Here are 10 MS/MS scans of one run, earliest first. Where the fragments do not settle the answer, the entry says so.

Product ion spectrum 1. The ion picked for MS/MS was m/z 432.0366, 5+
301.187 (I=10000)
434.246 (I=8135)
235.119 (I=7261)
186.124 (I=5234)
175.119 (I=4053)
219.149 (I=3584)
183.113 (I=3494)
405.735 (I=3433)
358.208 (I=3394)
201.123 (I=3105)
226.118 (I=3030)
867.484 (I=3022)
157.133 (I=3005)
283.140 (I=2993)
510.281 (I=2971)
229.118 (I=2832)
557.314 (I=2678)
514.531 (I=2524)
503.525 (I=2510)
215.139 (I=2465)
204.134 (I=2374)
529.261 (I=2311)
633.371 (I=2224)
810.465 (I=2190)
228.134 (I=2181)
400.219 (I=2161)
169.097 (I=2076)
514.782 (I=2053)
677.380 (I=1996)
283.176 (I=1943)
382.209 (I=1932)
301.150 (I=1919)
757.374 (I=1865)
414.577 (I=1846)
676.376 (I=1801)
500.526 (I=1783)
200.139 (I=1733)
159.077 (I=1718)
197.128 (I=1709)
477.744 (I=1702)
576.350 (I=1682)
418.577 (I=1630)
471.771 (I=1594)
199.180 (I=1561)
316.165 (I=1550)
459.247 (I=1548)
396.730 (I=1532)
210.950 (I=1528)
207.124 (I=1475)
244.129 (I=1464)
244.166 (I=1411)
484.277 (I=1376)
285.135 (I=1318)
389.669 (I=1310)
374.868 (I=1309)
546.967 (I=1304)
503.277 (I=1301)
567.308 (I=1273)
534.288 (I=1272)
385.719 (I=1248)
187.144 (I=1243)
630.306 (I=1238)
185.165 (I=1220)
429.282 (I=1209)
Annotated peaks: 204.134 y2, 301.187 y3, 429.282 y4, 576.350 y5, 385.719 y6^2, 867.484 y7, 434.246 y7^2, 557.314 y9^2, 414.577 y10^3, 159.077 b2, 630.306 b6, 186.124 y2-H2O, 283.176 y3-H2O, 301.150 internal-GDK, 400.219 internal-GDKV, 567.308 internal-PH(+57.02)FK
Matches: {"TGDKVELDGKFVPH(+57.02)FKPGK": 0.60, "TGDKVELDGKFVPHFK(+57.02)PGK": 0.10}

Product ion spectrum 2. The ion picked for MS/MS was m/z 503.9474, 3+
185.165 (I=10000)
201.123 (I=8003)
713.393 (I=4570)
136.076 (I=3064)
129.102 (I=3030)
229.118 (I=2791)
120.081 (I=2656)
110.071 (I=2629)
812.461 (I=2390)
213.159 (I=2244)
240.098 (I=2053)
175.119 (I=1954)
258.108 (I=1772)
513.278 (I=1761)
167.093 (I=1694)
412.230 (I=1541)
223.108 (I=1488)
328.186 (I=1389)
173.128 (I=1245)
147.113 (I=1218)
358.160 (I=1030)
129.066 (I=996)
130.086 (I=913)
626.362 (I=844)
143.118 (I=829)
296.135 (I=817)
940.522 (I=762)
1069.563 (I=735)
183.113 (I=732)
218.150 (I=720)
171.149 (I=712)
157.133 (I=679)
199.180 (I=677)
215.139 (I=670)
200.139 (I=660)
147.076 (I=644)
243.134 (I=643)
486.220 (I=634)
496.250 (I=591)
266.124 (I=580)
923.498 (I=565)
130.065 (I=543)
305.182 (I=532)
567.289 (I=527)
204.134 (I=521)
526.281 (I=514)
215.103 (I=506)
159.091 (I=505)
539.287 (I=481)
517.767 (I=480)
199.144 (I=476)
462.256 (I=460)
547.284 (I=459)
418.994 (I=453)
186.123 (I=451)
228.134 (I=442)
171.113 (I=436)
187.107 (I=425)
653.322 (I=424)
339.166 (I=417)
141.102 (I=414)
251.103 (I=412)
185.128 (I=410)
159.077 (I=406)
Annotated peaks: 147.113 y1, 218.150 y2, 412.230 y3, 513.278 y4, 626.362 y5, 713.393 y6, 812.461 y7, 940.522 y8, 1069.563 y9, 213.159 b2, 328.186 b3, 129.102 y1-H2O, 130.086 y1-NH3, 200.139 y2-H2O, 201.123 y2-NH3, 496.250 y4-NH3, 923.498 y8-NH3, 526.281 y9-H2O^2, 185.165 a2, 187.107 internal-VS, 215.103 internal-VD, 215.139 internal-LT, 228.134 internal-QV, 229.118 internal-DI, 240.098 internal-EQ-H2O, 243.134 internal-IE, 258.108 internal-EQ, 266.124 internal-H(+57.02)A, 296.135 internal-TH(+57.02), 358.160 internal-DIE, 486.220 internal-DIEQ, 110.071 imm. H
Matches: {"LVDIEQVSLTH(+57.02)AK": 0.90}
Mods: carbamidomethylation on H11; Error: +0.3 ppm; Backbone bonds with an ion: 11 of 12; Protein's organism: Aliivibrio salmonicida; Order not shown by the fragments: L1-V2

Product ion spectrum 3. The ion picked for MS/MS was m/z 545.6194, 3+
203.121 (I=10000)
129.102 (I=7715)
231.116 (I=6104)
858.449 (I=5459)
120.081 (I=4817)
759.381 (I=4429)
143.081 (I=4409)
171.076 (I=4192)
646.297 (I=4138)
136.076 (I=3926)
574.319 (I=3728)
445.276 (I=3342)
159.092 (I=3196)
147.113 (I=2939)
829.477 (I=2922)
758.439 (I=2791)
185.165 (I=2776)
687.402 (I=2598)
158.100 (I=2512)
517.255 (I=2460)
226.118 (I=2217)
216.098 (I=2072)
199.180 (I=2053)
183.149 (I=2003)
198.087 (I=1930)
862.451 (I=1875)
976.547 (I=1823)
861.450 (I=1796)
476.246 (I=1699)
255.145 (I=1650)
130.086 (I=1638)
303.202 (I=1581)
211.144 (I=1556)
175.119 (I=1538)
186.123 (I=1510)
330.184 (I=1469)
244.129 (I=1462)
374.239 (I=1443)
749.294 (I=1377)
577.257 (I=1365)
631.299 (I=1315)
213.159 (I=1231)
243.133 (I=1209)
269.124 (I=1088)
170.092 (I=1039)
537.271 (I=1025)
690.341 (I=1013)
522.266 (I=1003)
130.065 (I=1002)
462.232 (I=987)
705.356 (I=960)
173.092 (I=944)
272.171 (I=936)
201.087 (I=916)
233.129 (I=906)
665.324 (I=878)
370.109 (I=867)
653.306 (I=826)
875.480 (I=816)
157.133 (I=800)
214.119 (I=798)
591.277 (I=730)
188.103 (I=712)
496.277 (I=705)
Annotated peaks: 147.113 y1, 303.202 y3, 374.239 y4, 445.276 y5, 574.319 y6, 687.402 y7, 758.439 y8, 829.477 y9, 976.547 y10, 216.098 b2, 129.102 y1-H2O, 130.086 y1-NH3, 198.087 b2-H2O, 269.124 b3-H2O, 522.266 b10-H2O^2, 188.103 a2, 462.232 internal-DKFA, 120.081 imm. F
Matches: {"(+57.02)-GTAEDKFAALEAAGVK": 0.70}

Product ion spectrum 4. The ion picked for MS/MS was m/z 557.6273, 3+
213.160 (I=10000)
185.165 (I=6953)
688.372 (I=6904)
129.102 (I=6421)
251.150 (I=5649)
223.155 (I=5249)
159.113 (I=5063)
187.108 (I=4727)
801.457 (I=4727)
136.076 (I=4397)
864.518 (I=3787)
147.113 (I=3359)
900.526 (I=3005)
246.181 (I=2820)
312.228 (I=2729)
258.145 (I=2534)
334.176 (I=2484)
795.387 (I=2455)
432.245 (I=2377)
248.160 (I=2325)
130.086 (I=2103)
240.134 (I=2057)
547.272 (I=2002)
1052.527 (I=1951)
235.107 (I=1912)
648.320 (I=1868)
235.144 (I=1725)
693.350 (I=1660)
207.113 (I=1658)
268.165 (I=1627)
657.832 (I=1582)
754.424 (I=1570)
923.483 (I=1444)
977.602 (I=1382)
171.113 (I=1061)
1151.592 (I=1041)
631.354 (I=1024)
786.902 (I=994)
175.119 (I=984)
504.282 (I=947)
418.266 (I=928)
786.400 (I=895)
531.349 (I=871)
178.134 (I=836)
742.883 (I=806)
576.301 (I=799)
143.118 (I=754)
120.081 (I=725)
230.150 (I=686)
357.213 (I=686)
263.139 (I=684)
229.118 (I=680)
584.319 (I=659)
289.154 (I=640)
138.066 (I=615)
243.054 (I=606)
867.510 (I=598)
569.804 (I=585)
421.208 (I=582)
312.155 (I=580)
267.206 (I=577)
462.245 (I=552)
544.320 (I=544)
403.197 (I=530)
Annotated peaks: 147.113 y1, 246.181 y2, 432.245 y4, 547.272 y5, 648.320 y6, 795.387 y7, 923.483 y8, 462.245 y8^2, 1052.527 y9, 1151.592 y10, 576.301 y10^2, 657.832 y11^2, 693.350 y12^2, 742.883 y13^2, 786.400 y14^2, 187.108 b2, 357.213 b4, 129.102 y1-H2O, 130.086 y1-NH3, 268.165 b3-H2O, 159.113 a2, 240.134 internal-SVA-H2O, 258.145 internal-SVA, 334.176 internal-VAY, 421.208 internal-SVAY, 504.282 internal-VEKF, 120.081 imm. F, 136.076 imm. Y, 786.902 y14^2 isotope
Matches: {"VSVAYVEKFTN(+0.98)GEVK": 0.99}
Mods: deamidation on N11; Error: +2.3 ppm; Backbone bonds with an ion: 13 of 14; Protein's organism: Aliivibrio salmonicida; Order not shown by the fragments: G12-E13

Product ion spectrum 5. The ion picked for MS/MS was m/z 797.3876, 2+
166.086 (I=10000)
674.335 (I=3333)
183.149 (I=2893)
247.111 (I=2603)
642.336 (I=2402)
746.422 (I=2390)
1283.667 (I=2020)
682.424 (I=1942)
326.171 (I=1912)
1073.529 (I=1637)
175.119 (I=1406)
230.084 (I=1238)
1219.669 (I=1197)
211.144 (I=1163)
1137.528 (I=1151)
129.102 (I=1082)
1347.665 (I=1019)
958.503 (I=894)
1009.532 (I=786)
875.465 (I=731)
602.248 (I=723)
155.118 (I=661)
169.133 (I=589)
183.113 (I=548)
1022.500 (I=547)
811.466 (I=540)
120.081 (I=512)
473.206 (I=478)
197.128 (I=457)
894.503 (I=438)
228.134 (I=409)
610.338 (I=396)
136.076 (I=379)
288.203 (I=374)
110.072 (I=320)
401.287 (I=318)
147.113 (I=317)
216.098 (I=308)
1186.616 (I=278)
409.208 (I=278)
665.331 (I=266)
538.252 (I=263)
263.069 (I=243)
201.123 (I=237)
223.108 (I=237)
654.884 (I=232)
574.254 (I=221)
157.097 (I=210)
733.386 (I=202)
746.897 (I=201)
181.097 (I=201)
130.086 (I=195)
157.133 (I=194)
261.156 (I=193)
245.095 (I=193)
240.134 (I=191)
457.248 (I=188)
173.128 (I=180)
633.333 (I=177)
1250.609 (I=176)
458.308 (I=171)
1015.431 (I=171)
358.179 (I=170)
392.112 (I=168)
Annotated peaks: 175.119 y1, 288.203 y2, 401.287 y3, 1022.500 y8, 1137.528 y9, 1250.609 y10, 1347.665 y11, 674.335 y11^2, 247.111 b2, 457.248 b4, 665.331 y11-H2O^2, 183.113 b2-CH4SO, 326.171 internal-PLD, 358.179 internal-M(+15.99)PL, 473.206 internal-M(+15.99)PLD
Matches: {"VM(+15.99)PLDM(+31.99)EPTMLLR": 0.60, "VM(+15.99)PLDMEPTM(+31.99)LLR": 0.30}
Protein's organism: Aliivibrio salmonicida

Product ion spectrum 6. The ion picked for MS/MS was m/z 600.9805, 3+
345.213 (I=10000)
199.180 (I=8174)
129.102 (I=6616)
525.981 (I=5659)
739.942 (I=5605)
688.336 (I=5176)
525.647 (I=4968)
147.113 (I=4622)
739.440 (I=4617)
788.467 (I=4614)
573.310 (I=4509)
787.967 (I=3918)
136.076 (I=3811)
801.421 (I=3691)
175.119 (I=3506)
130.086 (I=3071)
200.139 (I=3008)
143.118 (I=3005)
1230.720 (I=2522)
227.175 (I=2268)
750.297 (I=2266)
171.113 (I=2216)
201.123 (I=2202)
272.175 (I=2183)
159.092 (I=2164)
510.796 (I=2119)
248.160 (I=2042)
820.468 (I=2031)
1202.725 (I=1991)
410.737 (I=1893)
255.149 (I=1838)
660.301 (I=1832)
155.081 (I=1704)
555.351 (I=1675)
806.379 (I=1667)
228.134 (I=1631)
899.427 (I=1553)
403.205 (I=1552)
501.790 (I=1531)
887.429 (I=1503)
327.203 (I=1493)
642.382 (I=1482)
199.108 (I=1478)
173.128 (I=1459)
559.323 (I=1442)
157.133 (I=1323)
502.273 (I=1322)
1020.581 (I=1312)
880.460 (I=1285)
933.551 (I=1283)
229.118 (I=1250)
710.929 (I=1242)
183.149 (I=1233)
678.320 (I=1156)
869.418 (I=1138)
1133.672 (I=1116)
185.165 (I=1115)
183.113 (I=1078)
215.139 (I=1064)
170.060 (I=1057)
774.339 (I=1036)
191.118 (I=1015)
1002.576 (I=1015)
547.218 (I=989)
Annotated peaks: 175.119 y1, 403.205 y3, 502.273 y4, 573.310 y5, 688.336 y6, 801.421 y7, 228.134 b2, 774.339 b7, 887.429 b8, 869.418 b8-H2O, 200.139 a2
Matches: {"QVKN(+0.98)GDMLILDAVNNR": 0.85, "Q(+0.98)VKNGDMLILDAVNNR": 0.05}
Mods: deamidation on N4; Error: -0.2 ppm; Backbone bonds with an ion: 9 of 15; Protein's organism: Aliivibrio salmonicida; Order not shown by the fragments: Q1-V2, K3-M7

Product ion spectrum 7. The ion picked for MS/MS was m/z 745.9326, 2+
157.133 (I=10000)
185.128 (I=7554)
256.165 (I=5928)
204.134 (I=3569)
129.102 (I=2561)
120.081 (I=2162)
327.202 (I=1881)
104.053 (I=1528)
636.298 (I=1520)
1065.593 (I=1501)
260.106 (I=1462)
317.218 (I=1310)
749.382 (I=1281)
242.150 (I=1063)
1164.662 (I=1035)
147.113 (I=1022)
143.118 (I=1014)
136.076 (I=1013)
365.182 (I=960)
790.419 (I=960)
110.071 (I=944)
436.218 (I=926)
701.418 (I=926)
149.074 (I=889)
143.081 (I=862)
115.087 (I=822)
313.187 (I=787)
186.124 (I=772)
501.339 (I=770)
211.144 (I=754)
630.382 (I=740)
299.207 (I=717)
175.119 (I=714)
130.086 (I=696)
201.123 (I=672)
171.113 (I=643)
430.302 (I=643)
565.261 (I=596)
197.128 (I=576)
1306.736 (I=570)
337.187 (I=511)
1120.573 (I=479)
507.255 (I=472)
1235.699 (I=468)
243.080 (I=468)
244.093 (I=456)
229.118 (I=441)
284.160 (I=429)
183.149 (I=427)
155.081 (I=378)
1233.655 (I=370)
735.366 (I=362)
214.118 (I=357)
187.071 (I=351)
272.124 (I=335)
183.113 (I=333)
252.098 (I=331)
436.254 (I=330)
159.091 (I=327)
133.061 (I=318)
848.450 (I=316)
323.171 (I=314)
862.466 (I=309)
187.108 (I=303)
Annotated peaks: 147.113 y1, 204.134 y2, 317.218 y3, 430.302 y4, 501.339 y5, 630.382 y6, 701.418 y7, 1065.593 y11, 1164.662 y12, 1235.699 y13, 1306.736 y14, 185.128 b2, 256.165 b3, 327.202 b4, 129.102 y1-H2O, 130.086 y1-NH3, 186.124 y2-H2O, 187.108 y2-NH3, 299.207 y3-H2O, 157.133 a2, 115.087 internal-AA-CO, 143.081 internal-AA, 143.118 internal-AV-CO, 155.081 internal-GP, 171.113 internal-AV, 183.149 internal-PI-CO, 211.144 internal-PI, 242.150 internal-AAV, 252.098 internal-N(-17.03)GP, 272.124 internal-AEA, 365.182 internal-N(-17.03)GPI
Matches: {"AIAAVN(-17.03)GPIAEALIGK": 0.70}

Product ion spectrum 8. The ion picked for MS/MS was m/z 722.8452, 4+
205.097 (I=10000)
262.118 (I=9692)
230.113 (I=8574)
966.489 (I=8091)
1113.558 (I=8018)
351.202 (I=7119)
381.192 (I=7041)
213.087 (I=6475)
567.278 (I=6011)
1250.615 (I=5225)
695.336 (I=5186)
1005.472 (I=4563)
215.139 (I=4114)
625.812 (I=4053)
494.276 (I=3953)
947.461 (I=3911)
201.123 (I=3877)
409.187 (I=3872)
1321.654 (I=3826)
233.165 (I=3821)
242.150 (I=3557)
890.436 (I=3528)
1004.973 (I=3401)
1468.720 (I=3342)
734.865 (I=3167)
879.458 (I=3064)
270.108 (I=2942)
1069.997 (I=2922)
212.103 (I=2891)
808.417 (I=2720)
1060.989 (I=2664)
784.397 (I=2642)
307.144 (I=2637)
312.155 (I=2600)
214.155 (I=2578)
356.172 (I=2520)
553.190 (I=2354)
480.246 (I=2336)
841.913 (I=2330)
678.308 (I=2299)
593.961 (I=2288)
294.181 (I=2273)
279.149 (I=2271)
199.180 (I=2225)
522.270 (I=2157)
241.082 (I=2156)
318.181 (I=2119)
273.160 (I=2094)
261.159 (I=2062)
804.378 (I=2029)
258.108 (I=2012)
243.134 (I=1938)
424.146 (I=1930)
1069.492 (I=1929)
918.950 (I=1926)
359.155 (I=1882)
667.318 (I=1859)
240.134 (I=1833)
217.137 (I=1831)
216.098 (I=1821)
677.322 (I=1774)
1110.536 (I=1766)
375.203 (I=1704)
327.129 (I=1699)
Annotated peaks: 294.181 y2, 351.202 y3, 480.246 y4, 567.278 y5, 695.336 y6, 808.417 y7, 879.458 y8, 966.489 y9, 1113.558 y10, 1250.615 y11, 625.812 y11^2, 1321.654 y12, 1468.720 y13, 734.865 y13^2, 784.397 y14^2, 841.913 y15^2, 890.436 y16^2, 593.961 y16^3, 918.950 y17^2, 947.461 y18^2, 1004.973 y19^2, 1069.492 y20^2, 205.097 b2, 262.118 b3, 409.187 b4, 522.270 b5, 677.322 y6-H2O, 678.308 y6-NH3, 1060.989 y20-NH3^2, 381.192 a4, 494.276 a5, 212.103 internal-GGP, 213.087 internal-PD, 214.155 internal-IQ-CO, 215.139 internal-IT, 216.098 internal-QS, 230.113 internal-TQ, 233.165 internal-FI-CO, 242.150 internal-IQ, 258.108 internal-QE, 261.159 internal-FI, 270.108 internal-GPD, 312.155 internal-PDV, 318.181 internal-GFI, 327.129 internal-N(+0.98)GGP, 356.172 internal-FAH, 359.155 internal-TQE, 667.318 internal-PDVFAH, 1005.472 y19^2 isotope, 1069.997 y20^2 isotope
Matches: {"GFGFITQEN(+0.98)GGPDVFAHFSAIQSEGFK": 0.90}
Mods: deamidation on N9; Error: +2.2 ppm; Backbone bonds with an ion: 23 of 26; Protein's organism: Aliivibrio salmonicida; Order not shown by the fragments: G1-F2, T6-Q7, F26-K27

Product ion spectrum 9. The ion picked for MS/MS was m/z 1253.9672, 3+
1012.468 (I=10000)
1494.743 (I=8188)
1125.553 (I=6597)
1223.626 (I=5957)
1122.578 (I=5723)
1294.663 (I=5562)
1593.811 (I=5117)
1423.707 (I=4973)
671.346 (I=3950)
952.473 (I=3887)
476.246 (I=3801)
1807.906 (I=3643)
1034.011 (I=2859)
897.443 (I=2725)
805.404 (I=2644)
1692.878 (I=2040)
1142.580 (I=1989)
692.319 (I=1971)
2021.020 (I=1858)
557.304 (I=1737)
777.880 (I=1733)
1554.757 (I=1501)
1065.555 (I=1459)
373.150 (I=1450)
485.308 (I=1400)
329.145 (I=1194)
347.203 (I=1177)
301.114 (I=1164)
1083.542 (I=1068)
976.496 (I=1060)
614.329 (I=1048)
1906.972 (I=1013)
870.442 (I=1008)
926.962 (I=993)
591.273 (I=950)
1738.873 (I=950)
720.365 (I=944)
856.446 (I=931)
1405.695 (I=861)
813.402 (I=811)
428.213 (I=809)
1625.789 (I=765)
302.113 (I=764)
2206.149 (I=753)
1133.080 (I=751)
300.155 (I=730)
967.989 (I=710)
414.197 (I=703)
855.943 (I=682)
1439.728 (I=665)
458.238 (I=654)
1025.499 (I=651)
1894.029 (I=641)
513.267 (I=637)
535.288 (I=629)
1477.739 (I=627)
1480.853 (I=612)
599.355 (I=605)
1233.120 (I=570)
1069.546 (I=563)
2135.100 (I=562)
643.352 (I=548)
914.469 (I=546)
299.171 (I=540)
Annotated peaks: 347.203 y3, 476.246 y4, 591.273 y5, 692.319 y6, 805.404 y7, 952.473 y8, 1065.555 y9, 1122.578 y10, 1223.626 y11, 1294.663 y12, 1423.707 y13, 1494.743 y14, 1593.811 y15, 1692.878 y16, 1807.906 y17, 1906.972 y18, 2021.020 y19, 557.304 b5, 671.346 b6, 897.443 b8, 1012.468 b9, 1125.553 b10, 1439.728 b12, 720.365 b12^2, 1554.757 b13, 777.880 b13^2, 1625.789 b14, 813.402 b14^2, 1738.873 b15, 926.962 b16^2, 976.496 b17^2, 1034.011 b18^2, 1083.542 b19^2, 1133.080 b20^2, 1233.120 b22^2, 1477.739 b27^2, 458.238 y4-H2O, 1405.695 y13-H2O, 967.989 b17-NH3^2, 1025.499 b18-NH3^2, 643.352 a6, 299.171 internal-AIN, 300.155 internal-DAI, 302.113 internal-WD, 329.145 internal-NVD, 373.150 internal-WDA, 414.197 internal-DAIN, 428.213 internal-NVDV
Matches: {"VTAERNPEDLKWDAINVDVVAEATGLFLTDETAR selected as M+1": 0.99}
Mods: none; Backbone bonds with an ion: 25 of 33; Protein's organism: Aliivibrio salmonicida; Order not shown by the fragments: V1-R5, P7-E8, K11-W12, T32-R34

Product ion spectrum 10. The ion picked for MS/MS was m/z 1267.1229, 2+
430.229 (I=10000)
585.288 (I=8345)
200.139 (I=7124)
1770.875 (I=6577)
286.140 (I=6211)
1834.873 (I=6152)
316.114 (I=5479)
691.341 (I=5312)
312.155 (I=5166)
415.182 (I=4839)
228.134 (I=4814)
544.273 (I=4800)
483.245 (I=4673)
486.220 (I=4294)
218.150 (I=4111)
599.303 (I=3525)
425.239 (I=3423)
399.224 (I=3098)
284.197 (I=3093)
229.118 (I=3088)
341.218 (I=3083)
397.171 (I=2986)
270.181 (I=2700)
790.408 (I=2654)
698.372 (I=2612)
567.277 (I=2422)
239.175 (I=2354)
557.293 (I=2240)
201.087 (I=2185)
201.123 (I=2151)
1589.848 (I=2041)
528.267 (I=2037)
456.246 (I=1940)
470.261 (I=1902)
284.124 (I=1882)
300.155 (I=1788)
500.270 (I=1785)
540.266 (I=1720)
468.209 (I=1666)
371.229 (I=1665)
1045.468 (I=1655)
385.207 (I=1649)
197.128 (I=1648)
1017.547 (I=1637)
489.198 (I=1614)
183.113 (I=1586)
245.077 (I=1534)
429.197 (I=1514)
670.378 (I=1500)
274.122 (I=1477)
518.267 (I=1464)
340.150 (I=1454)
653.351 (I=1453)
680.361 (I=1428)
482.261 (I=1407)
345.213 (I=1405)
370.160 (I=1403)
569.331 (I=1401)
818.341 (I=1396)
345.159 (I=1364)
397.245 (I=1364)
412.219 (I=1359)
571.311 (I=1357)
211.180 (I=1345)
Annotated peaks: 218.150 y2, 430.229 y4, 544.273 y5, 691.341 y6, 790.408 y7, 1834.873 y16, 300.155 b3, 415.182 b4, 528.267 b5, 585.288 b6, 698.372 b7, 200.139 y2-H2O, 201.123 y2-NH3, 412.219 y4-H2O, 1770.875 y16-CH4SO, 397.171 b4-H2O, 567.277 b6-H2O, 680.361 b7-H2O, 500.270 a5, 557.293 a6, 670.378 a7, 284.124 internal-PDA, 284.197 internal-LGI, 286.140 internal-DLG, 312.155 internal-PVD, 316.114 internal-AED, 399.224 internal-DLGI, 425.239 internal-IPVD, 429.197 internal-AEDL
Matches: {"VAEDLGIPVDLM(+15.99)MDNLVFNPDAK selected as M+1": 0.55, "VAEDLGIPVDLMM(+15.99)DNLVFNPDAK selected as M+1": 0.45}
Protein's organism: Aliivibrio salmonicida

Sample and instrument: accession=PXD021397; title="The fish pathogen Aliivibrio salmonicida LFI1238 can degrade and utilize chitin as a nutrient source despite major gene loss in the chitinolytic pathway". The sample is from Aliivibrio salmonicida LFI1238. The study tests whether the fish pathogen Aliivibrio salmonicida LFI1238 can degrade and use chitin despite gene decay in its chitinolytic pathway. Proteomics was done on cultures grown on beta-chitin as the sole carbon source, split into supernatant, cell pellet and substrate-bound fractions, to detect the chitinase and lytic polysaccharide monooxygenases. Recorded for this sample: strain: LFI1238; medium: minimal medium with 1% beta-chitin as sole carbon source; time: mid-exponential phase. Cleavage enzyme: trypsin. Spectra were acquired by HCD fragmentation; the instrument was Q Exactive.